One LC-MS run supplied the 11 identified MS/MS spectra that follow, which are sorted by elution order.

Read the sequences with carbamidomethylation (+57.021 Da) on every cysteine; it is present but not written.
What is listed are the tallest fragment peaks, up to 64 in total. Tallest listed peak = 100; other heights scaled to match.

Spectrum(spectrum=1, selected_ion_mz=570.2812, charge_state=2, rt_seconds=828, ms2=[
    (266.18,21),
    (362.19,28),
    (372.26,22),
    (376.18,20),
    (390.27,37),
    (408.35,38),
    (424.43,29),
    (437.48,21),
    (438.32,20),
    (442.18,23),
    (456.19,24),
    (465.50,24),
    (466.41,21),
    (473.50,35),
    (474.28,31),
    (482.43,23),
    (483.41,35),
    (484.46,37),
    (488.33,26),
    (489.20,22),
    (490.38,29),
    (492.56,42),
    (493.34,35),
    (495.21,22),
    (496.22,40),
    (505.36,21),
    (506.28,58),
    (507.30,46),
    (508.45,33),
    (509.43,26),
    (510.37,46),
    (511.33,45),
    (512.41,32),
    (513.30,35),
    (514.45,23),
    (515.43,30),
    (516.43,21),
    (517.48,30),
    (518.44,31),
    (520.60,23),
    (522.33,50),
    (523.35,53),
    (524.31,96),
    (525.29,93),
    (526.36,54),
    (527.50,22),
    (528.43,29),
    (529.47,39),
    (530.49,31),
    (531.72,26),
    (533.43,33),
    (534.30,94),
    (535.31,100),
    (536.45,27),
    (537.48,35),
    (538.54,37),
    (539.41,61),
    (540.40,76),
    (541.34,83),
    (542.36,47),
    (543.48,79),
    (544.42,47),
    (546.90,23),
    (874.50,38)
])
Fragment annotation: 362.19 [y3 +SQK]; 490.38 [y4 +Q]; 874.50 [y7 +QQQ]; 266.18 [b2 +HQ]; 522.33 [b4 +QQ]; 376.18 [b3-H2O]; 505.36 [b4-NH3]
Top candidate: HQQQQQSQK
Assignment confidence: 0.90
Backbone bonds with an ion: 4 of 8
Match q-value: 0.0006
Stretches of unproven order: H1-Q2, S7-K9

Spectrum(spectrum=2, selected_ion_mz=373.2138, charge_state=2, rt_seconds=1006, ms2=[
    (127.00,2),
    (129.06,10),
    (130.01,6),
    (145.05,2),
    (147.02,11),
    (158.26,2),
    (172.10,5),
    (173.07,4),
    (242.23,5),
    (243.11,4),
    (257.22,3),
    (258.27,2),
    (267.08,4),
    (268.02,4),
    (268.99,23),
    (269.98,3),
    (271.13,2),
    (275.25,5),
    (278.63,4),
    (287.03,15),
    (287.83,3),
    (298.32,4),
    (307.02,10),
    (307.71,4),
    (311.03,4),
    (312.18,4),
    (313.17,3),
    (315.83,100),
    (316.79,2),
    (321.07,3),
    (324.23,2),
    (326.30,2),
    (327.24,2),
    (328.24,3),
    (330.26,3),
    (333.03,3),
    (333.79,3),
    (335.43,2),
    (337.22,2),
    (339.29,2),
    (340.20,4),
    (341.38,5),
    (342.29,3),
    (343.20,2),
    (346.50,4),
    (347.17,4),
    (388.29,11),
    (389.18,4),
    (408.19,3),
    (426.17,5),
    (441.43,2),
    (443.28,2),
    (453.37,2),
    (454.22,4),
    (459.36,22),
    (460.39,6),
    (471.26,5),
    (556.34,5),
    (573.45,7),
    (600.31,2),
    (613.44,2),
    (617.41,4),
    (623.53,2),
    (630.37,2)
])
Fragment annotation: 147.02 [y1 +K]; 275.25 [y2 +K]; 388.29 [y3 +L]; 459.36 [y4 +A]; 573.45 [y5 +N]; 315.83 [y6²⁺ +G]; 287.03 [b3 +DGN]; 471.26 [b5 +AL]; 129.06 [y1-H2O]; 257.22 [y2-H2O]; 556.34 [y5-NH3]; 268.99 [b3-H2O]; 340.20 [b4-H2O]; 454.22 [b5-NH3]; 145.05 [a2]; 389.18 [y3 M+1]; 460.39 [y4 M+1]
Top candidate: DGNALKK
Assignment confidence: 0.99
Backbone bonds with an ion: 6 of 6
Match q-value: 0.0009
Stretches of unproven order: none

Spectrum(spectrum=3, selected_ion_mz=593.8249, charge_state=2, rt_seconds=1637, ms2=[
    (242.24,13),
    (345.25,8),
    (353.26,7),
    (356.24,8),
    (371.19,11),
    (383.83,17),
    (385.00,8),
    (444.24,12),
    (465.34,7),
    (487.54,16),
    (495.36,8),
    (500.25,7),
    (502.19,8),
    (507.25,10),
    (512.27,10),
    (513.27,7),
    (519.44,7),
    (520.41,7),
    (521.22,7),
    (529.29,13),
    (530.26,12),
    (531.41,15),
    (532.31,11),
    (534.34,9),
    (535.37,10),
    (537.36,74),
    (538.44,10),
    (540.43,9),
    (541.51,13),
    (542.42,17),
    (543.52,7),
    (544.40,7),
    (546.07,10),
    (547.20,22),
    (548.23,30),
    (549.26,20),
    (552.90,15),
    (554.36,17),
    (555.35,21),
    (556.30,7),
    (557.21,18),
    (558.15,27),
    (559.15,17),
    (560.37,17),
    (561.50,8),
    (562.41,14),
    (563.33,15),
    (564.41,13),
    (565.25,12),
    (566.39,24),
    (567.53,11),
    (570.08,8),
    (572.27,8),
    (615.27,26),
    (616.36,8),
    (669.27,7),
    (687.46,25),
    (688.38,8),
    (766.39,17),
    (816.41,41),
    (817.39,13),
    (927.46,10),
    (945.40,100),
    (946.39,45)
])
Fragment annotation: 345.25 [y3 +AVR]; 444.24 [y4 +V]; 572.27 [y5 +Q]; 687.46 [y6 +D]; 816.41 [y7 +E]; 945.40 [y8 +E]; 537.36 [y9²⁺ +K]; 242.24 [b2 +LK]; 371.19 [b3 +E]; 500.25 [b4 +E]; 615.27 [b5 +D]; 555.35 [y5-NH3]; 669.27 [y6-H2O]; 927.46 [y8-H2O]; 353.26 [b3-H2O]; 556.30 [y5-NH3 M+1]; 616.36 [b5 M+1]; 688.38 [y6 M+1]; 817.39 [y7 M+1]; 946.39 [y8 M+1]
Top candidate: LKEEDQVAVR
Assignment confidence: 0.99
Backbone bonds with an ion: 7 of 9
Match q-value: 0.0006
Stretches of unproven order: A8-R10

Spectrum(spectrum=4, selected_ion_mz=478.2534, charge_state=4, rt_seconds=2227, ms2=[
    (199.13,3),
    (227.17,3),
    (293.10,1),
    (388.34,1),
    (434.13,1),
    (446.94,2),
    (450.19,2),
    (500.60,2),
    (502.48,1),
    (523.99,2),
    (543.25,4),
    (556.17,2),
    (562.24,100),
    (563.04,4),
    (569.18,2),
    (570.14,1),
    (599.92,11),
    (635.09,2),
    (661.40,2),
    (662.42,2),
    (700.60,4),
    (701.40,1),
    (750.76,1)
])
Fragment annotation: 700.60 [y12²⁺]; 500.60 [y13³⁺ +V]; 562.24 [y16³⁺ +GGA]; 227.17 [b2 +IL]; 199.13 [a2]
Top candidate: ILGGAVMAIHGDKEQSQR
Assignment confidence: 0.90
Backbone bonds with an ion: 3 of 17
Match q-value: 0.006
Stretches of unproven order: G3-A5, M7-R18

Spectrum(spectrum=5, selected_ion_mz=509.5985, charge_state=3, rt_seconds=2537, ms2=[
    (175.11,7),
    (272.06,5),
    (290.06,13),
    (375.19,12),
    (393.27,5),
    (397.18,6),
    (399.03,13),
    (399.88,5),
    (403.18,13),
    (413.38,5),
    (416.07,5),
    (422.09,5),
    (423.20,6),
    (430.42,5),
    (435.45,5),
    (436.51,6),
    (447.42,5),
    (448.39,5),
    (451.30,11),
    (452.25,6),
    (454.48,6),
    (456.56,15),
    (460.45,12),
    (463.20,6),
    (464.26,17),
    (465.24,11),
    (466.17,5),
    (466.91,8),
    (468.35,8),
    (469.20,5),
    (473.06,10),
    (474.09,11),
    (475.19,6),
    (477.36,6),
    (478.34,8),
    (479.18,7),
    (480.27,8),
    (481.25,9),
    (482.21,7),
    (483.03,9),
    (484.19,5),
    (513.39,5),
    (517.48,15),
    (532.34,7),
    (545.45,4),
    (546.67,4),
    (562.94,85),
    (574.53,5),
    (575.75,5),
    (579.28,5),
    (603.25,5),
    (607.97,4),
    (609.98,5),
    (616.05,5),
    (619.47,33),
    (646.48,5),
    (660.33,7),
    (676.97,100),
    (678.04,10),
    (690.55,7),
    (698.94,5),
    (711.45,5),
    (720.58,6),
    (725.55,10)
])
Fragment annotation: 375.19 [y3 +VTR]; 603.25 [y5 +DI]; 660.33 [y6 +G]; 399.03 [y7²⁺ +H]; 456.56 [y8²⁺ +D]; 562.94 [y10²⁺ +VL]; 619.47 [y11²⁺ +I]; 290.06 [b3 +SSD]; 403.18 [b4 +I]; 272.06 [b3-H2O]; 676.97 [y12²⁺ or b13²⁺]
Top candidate: SSDIVLDHGDIVTR
Assignment confidence: 0.99
Backbone bonds with an ion: 7 of 13
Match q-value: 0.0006
Stretches of unproven order: S1-D3, V5-L6, D10-I11, V12-R14

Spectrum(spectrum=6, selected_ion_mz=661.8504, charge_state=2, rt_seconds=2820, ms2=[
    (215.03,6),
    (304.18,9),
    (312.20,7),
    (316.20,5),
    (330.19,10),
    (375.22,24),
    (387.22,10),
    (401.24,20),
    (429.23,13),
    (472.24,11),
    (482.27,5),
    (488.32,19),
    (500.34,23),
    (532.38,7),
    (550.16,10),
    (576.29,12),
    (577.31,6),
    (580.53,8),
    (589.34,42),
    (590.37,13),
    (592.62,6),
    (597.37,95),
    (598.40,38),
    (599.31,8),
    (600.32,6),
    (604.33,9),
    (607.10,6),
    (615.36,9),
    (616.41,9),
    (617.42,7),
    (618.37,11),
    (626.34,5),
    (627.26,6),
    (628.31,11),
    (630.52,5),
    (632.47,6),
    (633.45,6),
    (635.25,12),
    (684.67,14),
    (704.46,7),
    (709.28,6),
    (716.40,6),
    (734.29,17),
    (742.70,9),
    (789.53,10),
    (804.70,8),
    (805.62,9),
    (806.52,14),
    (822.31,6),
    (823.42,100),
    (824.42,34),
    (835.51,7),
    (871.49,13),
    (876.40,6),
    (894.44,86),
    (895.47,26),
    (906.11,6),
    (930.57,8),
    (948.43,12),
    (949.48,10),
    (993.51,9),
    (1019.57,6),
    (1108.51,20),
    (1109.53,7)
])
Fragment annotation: 304.18 [y2 +ER]; 375.22 [y3 +A]; 488.32 [y4 +L]; 589.34 [y5 +T]; 823.42 [y7 +YA]; 894.44 [y8 +A]; 993.51 [y9 +V]; 1108.51 [y10 +D]; 215.03 [b2 +IT]; 330.19 [b3 +D]; 429.23 [b4 +V]; 500.34 [b5 +A]; 734.29 [b7 +YA]; 835.51 [b8 +T]; 948.43 [b9 +L]; 1019.57 [b10 +A]; 876.40 [y8-H2O]; 312.20 [b3-H2O]; 482.27 [b5-H2O]; 716.40 [b7-H2O]; 930.57 [b9-H2O]; 401.24 [a4]; 472.24 [a5]; 590.37 [y5 M+1]; 824.42 [y7 M+1]; 895.47 [y8 M+1]; 1109.53 [y10 M+1]
Top candidate: ITDVAYATLAER
Assignment confidence: 0.99
Backbone bonds with an ion: 8 of 11
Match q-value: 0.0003
Stretches of unproven order: I1-T2, Y6-A7, E11-R12

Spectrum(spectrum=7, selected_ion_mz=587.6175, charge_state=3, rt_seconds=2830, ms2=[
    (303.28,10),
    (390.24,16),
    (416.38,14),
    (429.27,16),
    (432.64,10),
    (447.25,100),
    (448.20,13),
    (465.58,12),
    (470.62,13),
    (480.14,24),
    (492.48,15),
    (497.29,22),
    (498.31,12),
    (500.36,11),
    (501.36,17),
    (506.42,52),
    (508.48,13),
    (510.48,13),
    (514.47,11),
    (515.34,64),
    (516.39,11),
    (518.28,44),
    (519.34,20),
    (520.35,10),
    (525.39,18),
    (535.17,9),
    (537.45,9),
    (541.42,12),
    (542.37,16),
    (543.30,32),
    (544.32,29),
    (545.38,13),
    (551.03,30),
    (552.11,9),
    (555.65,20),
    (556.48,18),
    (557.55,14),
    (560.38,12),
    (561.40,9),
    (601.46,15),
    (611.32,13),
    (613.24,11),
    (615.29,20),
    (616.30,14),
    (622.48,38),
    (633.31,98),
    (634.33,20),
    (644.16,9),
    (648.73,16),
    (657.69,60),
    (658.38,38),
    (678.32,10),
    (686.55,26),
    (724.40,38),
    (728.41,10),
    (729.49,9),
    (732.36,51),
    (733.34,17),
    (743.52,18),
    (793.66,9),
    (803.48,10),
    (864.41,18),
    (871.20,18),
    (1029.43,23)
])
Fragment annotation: 390.24 [y3 +NTR]; 447.25 [y4 +G]; 518.28 [y5 +A]; 633.31 [y6 +D]; 732.36 [y7 +V]; 803.48 [y8 +A]; 611.32 [b5]; 724.40 [b6 +I]; 1029.43 [b9 +FSA]; 515.34 [b9²⁺]; 622.48 [b11²⁺ +VD]; 657.69 [b12²⁺ +A]; 686.55 [b13²⁺ +G]; 743.52 [b14²⁺ +N]; 429.27 [y4-H2O]; 615.29 [y6-H2O]; 506.42 [b9-H2O²⁺]; 480.14 [b4-H2O or b8²⁺]; 448.20 [y4 M+1]; 634.33 [y6 M+1]; 733.34 [y7 M+1]
Top candidate: AHCELIFSAVDAGNTR
Assignment confidence: 0.99
Backbone bonds with an ion: 9 of 15
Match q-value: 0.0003
Stretches of unproven order: A1-L5, F7-S8, T15-R16

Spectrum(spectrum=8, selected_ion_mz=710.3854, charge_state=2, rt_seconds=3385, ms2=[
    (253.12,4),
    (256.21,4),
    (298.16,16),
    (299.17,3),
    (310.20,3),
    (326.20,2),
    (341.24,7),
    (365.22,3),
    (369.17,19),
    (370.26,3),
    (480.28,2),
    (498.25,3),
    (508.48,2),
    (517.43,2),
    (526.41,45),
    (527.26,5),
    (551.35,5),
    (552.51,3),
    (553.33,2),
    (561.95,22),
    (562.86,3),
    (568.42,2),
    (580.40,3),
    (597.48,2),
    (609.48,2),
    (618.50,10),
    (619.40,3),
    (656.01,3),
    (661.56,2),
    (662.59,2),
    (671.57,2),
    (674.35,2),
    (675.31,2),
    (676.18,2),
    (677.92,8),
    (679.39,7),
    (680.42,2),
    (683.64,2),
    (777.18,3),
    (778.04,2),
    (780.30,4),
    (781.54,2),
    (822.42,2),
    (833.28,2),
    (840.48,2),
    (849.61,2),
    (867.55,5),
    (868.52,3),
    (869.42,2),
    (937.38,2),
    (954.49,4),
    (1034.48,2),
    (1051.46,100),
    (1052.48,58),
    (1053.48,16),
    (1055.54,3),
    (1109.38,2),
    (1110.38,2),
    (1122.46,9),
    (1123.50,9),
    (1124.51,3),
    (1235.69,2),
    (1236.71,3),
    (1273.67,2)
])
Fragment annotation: 365.22 [y3 +FAK]; 551.35 [y4 +W]; 679.39 [y5 +Q]; 780.30 [y6 +T]; 867.55 [y7 +S]; 954.49 [y8 +S]; 1051.46 [y9 +P]; 526.41 [y9²⁺]; 1122.46 [y10 +A]; 561.95 [y10²⁺]; 618.50 [y11²⁺ +L]; 298.16 [b3 +ALL]; 369.17 [b4 +A]; 1055.54 [b10]; 1273.67 [b12 +FA]; 1034.48 [y9-NH3]; 341.24 [a4]; 370.26 [b4 M+1]; 680.42 [y5 M+1]; 868.52 [y7 M+1]; 1052.48 [y9 M+1]
Top candidate: ALLAPSSTQWFAK
Assignment confidence: 0.99
Backbone bonds with an ion: 10 of 12
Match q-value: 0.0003
Stretches of unproven order: A1-L2, F11-A12

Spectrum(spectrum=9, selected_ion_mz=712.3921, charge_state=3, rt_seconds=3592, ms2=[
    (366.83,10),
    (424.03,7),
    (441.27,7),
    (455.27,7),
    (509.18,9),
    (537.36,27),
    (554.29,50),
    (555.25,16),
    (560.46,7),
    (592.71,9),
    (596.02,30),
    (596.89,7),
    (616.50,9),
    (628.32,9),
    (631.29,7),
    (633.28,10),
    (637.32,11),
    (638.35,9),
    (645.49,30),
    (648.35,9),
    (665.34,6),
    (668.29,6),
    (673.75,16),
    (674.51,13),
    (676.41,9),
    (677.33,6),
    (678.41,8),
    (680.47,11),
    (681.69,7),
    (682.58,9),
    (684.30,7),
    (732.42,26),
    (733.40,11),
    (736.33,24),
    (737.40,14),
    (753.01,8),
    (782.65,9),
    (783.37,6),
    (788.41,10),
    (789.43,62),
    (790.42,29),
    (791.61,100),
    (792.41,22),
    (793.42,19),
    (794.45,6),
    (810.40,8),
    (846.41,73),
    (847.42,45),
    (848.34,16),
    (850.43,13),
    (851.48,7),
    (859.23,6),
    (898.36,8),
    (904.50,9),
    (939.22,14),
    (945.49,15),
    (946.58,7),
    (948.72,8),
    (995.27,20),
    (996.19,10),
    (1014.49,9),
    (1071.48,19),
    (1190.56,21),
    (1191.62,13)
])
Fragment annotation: 732.42 [y6]; 366.83 [y6²⁺]; 789.43 [y7 +G]; 846.41 [y8 +G]; 945.49 [y9 +V]; 616.50 [y13²⁺]; 791.61 [y17²⁺]; 455.27 [b5]; 554.29 [b6 +V]; 904.50 [b10]; 560.46 [b13²⁺ +TGG]; 1190.56 [b14 +A]; 596.02 [b14²⁺]; 645.49 [b15²⁺ +V]; 673.75 [b16²⁺ +G]; 633.28 [b7-H2O]; 788.41 [b9-NH3]; 537.36 [y11²⁺ or b6-NH3]; 995.27 [b22²⁺ or y21-H2O²⁺]; 555.25 [b6 M+1]; 733.40 [y6 M+1]; 790.42 [y7 M+1]; 847.42 [y8 M+1]; 946.58 [y9 M+1]; 1191.62 [b14 M+1]
Top candidate: AGVINVPGPVTGGAVGGPFNNLK
Assignment confidence: 0.90
Backbone bonds with an ion: 8 of 22
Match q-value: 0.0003
Stretches of unproven order: A1-N5, P7-V10, T11-G13, P18-K23

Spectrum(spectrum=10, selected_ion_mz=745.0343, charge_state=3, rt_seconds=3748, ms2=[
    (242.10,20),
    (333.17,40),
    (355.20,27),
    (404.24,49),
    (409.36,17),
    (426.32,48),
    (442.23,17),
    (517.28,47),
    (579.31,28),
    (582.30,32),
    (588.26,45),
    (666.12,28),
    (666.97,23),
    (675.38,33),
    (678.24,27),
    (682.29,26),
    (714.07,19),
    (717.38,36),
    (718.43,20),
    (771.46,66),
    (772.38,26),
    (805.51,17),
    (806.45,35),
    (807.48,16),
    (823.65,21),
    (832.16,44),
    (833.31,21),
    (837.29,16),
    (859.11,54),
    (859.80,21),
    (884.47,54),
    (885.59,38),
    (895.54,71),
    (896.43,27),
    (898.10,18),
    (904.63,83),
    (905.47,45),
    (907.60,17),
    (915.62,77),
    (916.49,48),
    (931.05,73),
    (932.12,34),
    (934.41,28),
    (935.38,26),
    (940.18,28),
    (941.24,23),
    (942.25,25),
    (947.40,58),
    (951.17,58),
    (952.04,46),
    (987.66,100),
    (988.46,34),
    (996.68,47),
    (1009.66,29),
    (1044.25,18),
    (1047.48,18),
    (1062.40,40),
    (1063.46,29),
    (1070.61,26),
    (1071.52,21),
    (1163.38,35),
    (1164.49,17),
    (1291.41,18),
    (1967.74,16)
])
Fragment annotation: 333.17 [y3 +GEK]; 404.24 [y4 +A]; 517.28 [y5 +L]; 588.26 [y6 +A]; 717.38 [y7 +E]; 947.40 [y9 +DD]; 1062.40 [y10 +D]; 1163.38 [y11 +T]; 582.30 [y11²⁺]; 675.38 [y13²⁺ +GE]; 805.51 [y15²⁺ +FL]; 904.63 [y17²⁺ +PT]; 940.18 [y18²⁺ +A]; 996.68 [y19²⁺ +I]; 242.10 [b2 +LQ]; 355.20 [b3 +I]; 426.32 [b4 +A]; 771.46 [b7 +PTF]; 884.47 [b8 +L]; 1070.61 [b10 +GE]; 823.65 [b15²⁺]; 859.11 [b16²⁺ +A]; 915.62 [b17²⁺ +L]; 951.17 [b18²⁺ +A]; 1044.25 [b20²⁺ +GE]; 718.43 [y7 M+1]; 772.38 [b7 M+1]; 885.59 [b8 M+1]; 1063.46 [y10 M+1]; 1071.52 [b10 M+1]; 1164.49 [y11 M+1]
Top candidate: LQIAPTFLGETDDDEALAGEK
Assignment confidence: 0.99
Backbone bonds with an ion: 15 of 20
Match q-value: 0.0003
Stretches of unproven order: L1-Q2, P5-T6, G9-E10, G19-E20

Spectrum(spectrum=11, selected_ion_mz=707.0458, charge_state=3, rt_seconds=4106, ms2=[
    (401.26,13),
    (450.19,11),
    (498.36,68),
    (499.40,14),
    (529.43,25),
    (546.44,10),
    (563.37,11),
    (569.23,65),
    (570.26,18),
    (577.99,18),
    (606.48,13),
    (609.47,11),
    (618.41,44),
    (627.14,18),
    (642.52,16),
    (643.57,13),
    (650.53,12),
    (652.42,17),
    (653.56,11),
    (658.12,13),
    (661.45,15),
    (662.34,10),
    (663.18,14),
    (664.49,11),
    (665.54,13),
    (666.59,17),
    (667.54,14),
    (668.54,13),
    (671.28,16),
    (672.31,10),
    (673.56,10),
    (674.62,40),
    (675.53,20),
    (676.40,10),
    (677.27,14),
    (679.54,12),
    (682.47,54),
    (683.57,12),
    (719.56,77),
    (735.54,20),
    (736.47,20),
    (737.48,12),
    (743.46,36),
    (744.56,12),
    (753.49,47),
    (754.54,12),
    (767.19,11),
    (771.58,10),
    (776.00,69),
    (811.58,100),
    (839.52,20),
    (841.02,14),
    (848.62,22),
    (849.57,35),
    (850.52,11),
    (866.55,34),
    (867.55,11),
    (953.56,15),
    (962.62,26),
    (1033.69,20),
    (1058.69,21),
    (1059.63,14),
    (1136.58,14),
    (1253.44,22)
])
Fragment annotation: 401.26 [y3 +LLR]; 498.36 [y4 +P]; 569.23 [y5 +A]; 682.47 [y6 +I]; 753.49 [y7 +A]; 866.55 [y8 +L]; 577.99 [b10²⁺]; 1253.44 [b11 +V]; 719.56 [b13²⁺ +LA]; 776.00 [b14²⁺ +I]; 811.58 [b15²⁺ +A]; 849.57 [y8-NH3]; 618.41 [b11-H2O²⁺]; 499.40 [y4 M+1]; 570.26 [y5 M+1]; 683.57 [y6 M+1]; 754.54 [y7 M+1]; 850.52 [y8-NH3 M+1]; 867.55 [y8 M+1]
Top candidate: YGLTCETQNSVLAIAPLLR
Assignment confidence: 0.90
Backbone bonds with an ion: 7 of 18
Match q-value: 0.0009
Stretches of unproven order: Y1-S10, L17-R19

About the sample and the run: Biological source: Trypanosoma cruzi Dm28c. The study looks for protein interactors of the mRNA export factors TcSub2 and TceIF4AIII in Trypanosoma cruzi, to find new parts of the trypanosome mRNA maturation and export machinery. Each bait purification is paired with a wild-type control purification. Recorded for this sample: strain: Dm28c; treatment: pull-down bait TcSub2. For digestion, trypsin was used. Instrument used: LTQ Orbitrap XL ETD. Expect fragment mass errors of up to 0.5 m/z.